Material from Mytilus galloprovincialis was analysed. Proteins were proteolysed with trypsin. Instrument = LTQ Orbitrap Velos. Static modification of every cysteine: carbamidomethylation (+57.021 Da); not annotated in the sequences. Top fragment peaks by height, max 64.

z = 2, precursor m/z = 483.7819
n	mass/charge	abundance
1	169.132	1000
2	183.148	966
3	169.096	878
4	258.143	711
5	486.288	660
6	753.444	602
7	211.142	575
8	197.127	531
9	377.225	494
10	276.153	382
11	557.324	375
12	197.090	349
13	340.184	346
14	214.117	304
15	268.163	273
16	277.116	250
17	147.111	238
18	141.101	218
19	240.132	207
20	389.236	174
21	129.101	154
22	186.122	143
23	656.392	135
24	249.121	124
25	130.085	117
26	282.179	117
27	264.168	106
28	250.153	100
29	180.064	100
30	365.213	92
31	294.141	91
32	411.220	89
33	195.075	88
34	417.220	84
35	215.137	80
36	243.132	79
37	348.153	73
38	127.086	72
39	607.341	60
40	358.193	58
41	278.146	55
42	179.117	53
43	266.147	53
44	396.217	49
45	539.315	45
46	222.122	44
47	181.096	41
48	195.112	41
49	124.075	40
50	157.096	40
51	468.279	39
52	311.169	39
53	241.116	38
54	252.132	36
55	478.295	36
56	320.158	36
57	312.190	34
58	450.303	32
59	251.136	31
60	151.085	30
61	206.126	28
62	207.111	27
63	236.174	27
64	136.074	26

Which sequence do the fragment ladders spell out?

The 2+ precursor ion, m/z 483.7819, has neutral mass 965.549 Da.

y fragments, read from the C-terminus, starting with one water and one proton (19.018):
y1 147.111: +128.093 = K
y2 276.153: +129.042 = E
y3 389.236: +113.083 = L/I
y4 486.288: +97.052 = P
y5 557.324: +71.036 = A
y6 656.392: +99.068 = V
y7 753.444: +97.052 = P
The gap from the last y ion to the whole peptide (MH+) is 213.11, which corresponds to a gap that fits G + R, or N + V (order open)

b series (read from the N-terminus; start 1.007, a proton):
b2 214.117: +213.110 = a gap that fits G + R, or N + V (order open)
b3 311.169: +97.052 = P

Sequence with mass gaps: (213.110 Da)PVAPLEK. Each L may be isoleucine.

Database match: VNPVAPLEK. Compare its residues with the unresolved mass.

VN accounts for the 213.110 gap (calc. 213.111).
Calculated mass 965.555 Da; observed 965.549 Da.

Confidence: 99%
Peaks accounted for:
y2-H2O 258.143
y4 486.288
y7 753.444
y7²⁺ 377.225
y2 276.153
y5 557.324
b2-NH3 197.090
internal-PLE 340.184
b2 214.117
internal-PVA 268.163
y1 147.111
y3 389.236
y1-H2O 129.101
a2 186.122
y6 656.392
y1-NH3 130.085
internal-APL 282.179
internal-PVAP 365.213
b3-NH3 294.141
internal-APLE 411.220
internal-PVAPLE 607.341
y5-H2O 539.315
y4-H2O 468.279
b3 311.169
internal-PVAPL 478.295